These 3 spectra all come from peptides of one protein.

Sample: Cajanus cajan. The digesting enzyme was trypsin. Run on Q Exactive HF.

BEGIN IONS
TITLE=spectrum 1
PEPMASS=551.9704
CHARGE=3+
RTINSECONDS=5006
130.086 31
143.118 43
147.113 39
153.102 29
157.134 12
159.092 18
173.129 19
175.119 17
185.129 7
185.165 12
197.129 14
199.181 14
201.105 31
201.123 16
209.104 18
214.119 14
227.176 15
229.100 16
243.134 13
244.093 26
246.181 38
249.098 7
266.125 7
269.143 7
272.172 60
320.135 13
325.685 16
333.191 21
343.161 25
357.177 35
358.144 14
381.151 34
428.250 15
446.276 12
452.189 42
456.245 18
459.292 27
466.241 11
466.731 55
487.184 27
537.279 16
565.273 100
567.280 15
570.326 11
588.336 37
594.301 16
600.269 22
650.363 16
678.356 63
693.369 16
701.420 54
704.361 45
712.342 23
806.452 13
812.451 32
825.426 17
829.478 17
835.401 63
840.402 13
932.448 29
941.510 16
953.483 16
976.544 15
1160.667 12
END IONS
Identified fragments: 147.113 is y1, 246.181 is y2, 173.129 is y3 2+, 459.292 is y4, 588.336 is y5, 701.420 is y6, 829.478 is y7, 976.544 is y8, 1160.667 is y10, 357.177 is b3, 565.273 is b5, 678.356 is b6, 825.426 is b7, 953.483 is b8, 130.086 is y1-NH3, 570.326 is y5-H2O, 812.451 is y7-NH3, 201.123 is a2, 537.279 is a5, 650.363 is a6, 343.161 is internal ENV, 381.151 is internal DQH, 452.189 is internal DQHA, 456.245 is internal LENV
Proposed peptides:
  IDQHALFQLENVVK: confident

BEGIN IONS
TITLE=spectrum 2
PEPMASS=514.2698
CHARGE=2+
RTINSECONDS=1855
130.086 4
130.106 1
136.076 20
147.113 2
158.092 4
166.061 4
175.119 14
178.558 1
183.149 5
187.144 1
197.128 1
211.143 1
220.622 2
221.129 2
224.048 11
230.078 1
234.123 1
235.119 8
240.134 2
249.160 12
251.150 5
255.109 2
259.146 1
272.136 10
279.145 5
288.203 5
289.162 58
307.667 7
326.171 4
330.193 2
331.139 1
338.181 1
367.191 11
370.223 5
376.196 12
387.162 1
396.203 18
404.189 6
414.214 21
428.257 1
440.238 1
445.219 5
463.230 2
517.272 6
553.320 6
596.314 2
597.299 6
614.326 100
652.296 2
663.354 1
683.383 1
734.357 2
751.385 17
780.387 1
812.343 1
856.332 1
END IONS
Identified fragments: 175.119 is y1, 289.162 is y2, 404.189 is y3, 517.272 is y4, 614.326 is y5, 307.667 is y5 2+, 751.385 is y6, 376.196 is y6 2+, 414.214 is b3, 158.092 is y1-NH3, 272.136 is y2-NH3, 387.162 is y3-NH3, 596.314 is y5-H2O, 597.299 is y5-NH3, 734.357 is y6-NH3, 367.191 is y6-H2O 2+, 259.146 is b2-H2O, 396.203 is b3-H2O, 249.160 is a2, 183.149 is internal PI-CO, 211.143 is internal PI, 230.078 is internal DN, 235.119 is internal HP, 251.150 is internal IH, 326.171 is internal PID, 463.230 is internal HPID, 136.076 is immonium Y
Proposed peptides:
  YIHPIDNR: confident

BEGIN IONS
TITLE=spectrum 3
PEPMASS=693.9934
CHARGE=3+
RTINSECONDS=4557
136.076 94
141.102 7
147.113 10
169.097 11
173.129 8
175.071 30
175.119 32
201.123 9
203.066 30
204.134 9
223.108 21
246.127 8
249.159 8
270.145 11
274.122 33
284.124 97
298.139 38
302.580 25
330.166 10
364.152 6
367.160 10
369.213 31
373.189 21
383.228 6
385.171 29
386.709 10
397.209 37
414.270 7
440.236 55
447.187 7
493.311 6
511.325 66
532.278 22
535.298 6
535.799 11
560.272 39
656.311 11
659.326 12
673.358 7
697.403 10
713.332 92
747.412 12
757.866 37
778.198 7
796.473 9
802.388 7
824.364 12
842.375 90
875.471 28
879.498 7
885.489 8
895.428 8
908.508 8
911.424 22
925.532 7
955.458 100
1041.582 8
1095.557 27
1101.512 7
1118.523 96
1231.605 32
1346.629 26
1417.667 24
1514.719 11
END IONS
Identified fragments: 175.119 is y1, 440.236 is y3, 656.311 is y5, 713.332 is y6, 842.375 is y7, 955.458 is y8, 1118.523 is y9, 1231.605 is y10, 1346.629 is y11, 1417.667 is y12, 1514.719 is y13, 757.866 is y13 2+, 203.066 is b2, 824.364 is y7-H2O, 298.139 is b3-H2O, 385.171 is b4-H2O, 175.071 is a2, 141.102 is internal PA-CO, 169.097 is internal PA, 173.129 is internal SL-CO, 201.123 is internal SL, 284.124 is internal PAD, 397.209 is internal PADL, 447.187 is internal YPAD, 560.272 is internal PADLY, 673.358 is internal PADLYL, 136.076 is immonium Y
Proposed peptides:
  DSLSYPADLYLEGTDQHR: confident
Probable second peptide in the scan: HLDHGVLLVGYGAGAYAPIR/3 at m/z 693.71, with 659.326 is b6, 747.412 is y7, 875.471 is y9, 885.489 is b8, 1041.582 is b10, 1095.557 is y11

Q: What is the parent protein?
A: isoleucine--tRNA ligase (KK1_004387, A0A151STI8).

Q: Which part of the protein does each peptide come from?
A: YIHPIDNR (470-477), DSLSYPADLYLEGTDQHR (715-732), IDQHALFQLENVVK (857-870).

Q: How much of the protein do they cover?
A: 40 of the 1134 residues, or 4%.